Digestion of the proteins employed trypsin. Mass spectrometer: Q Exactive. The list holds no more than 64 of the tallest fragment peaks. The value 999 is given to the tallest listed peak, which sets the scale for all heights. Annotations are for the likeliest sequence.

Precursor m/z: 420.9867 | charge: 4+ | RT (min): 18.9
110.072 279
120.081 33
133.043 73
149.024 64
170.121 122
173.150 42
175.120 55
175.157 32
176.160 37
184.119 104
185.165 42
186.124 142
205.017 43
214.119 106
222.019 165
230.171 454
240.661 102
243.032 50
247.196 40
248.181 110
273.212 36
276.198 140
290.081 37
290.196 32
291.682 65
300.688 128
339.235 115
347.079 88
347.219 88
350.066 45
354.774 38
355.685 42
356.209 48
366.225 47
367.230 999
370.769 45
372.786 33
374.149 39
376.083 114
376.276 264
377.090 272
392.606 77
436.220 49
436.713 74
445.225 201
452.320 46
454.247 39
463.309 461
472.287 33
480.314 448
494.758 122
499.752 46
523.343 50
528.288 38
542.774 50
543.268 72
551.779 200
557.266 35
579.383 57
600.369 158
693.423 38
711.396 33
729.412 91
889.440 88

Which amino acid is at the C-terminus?
Lysine, i.e. K.

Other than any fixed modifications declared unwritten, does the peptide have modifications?
Yes, a TMT 6/10/11-plex tag on the N-terminus, carbamidomethylation on C6 and a TMT 6/10/11-plex tag on K10.

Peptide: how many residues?
The peptide is 10 residues long.

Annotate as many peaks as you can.
b1 (367.230), y2 (463.309), intact tag (230.171), b2 (480.314), imm(H) (110.072), y1 (376.276), y5^2+ (445.225), y7^2+ (551.779), y3 (600.369), int. VN-CO (186.124), y3^2+ (300.688), y6^2+ (494.758), a1 (339.235), int. VN (214.119), b1^2+ (184.119), b2^2+ (240.661), y4 (729.412), b4^2+ (347.219), y5 (889.440), y5-NH3^2+ (436.713), imm(C(cam)) (133.043), y7-NH3^2+ (543.268), y3-H2O^2+ (291.682), b3 (579.383), y7-H2O^2+ (542.774), y5-H2O^2+ (436.220), a2 (452.320), int. NVC(cam) (374.149), b4 (693.423), int. C(cam)E (290.081), y4-H2O (711.396), b3^2+ (290.196)

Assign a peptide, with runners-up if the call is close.
#1 (tmt)-HLVNVC(cam)EHSK(tmt) (confidence 0.99)

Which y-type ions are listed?
y1, y2, y3, y4, y5, y6 and y7.

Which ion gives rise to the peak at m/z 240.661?
m/z 240.661 = b2^2+; the first 2 residues (HL), charge 2+.

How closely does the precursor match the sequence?
With a calculated m/z of 420.9869, the error comes to -0.4 ppm.